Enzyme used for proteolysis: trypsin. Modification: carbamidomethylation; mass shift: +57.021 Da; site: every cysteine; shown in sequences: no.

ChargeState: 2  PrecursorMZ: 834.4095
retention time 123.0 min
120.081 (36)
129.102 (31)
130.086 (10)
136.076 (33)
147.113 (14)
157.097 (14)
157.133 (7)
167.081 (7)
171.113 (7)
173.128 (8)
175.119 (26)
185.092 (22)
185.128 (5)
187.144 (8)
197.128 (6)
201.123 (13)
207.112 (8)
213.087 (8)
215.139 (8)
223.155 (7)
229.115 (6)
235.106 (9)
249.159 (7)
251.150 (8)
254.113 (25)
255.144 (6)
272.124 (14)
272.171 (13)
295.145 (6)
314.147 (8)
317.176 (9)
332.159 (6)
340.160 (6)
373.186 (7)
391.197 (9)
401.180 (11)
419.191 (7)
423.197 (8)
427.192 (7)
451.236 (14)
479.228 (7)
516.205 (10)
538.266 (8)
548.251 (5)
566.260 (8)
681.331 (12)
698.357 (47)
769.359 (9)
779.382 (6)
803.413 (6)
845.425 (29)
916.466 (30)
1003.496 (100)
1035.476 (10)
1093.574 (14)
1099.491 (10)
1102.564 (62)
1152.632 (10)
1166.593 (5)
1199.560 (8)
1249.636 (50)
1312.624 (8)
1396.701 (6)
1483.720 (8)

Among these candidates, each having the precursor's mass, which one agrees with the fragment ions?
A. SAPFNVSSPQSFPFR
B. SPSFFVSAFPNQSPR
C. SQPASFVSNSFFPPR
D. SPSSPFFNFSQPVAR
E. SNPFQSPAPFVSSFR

SPSFFVSAFPNQSPR (B). Counting the matched b and y ions gives 1 for A, 14 for B, 2 for C, 5 for D and 1 for E.

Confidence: 99%
Identified fragments: 120.081 is immonium F, 157.097 is a2, 167.081 is b2-H2O, 175.119 is y1, 185.092 is b2, 207.112 is int(SF-CO), 235.106 is int(SF), 254.113 is b3-H2O, 255.144 is y2-NH3, 272.124 is b3, 272.171 is y2, 295.145 is int(FF), 332.159 is int(PSF), 340.160 is int(PNQ), 391.197 is a4, 401.180 is b4-H2O, 419.191 is b4, 427.192 is int(PNQS), 479.228 is int(PSFF), 538.266 is a5, 548.251 is b5-H2O, 566.260 is b5, 681.331 is y6-NH3, 698.357 is y6, 845.425 is y7, 916.466 is y8, 1003.496 is y9, 1102.564 is y10, 1249.636 is y11, 1396.701 is y12, 1483.720 is y13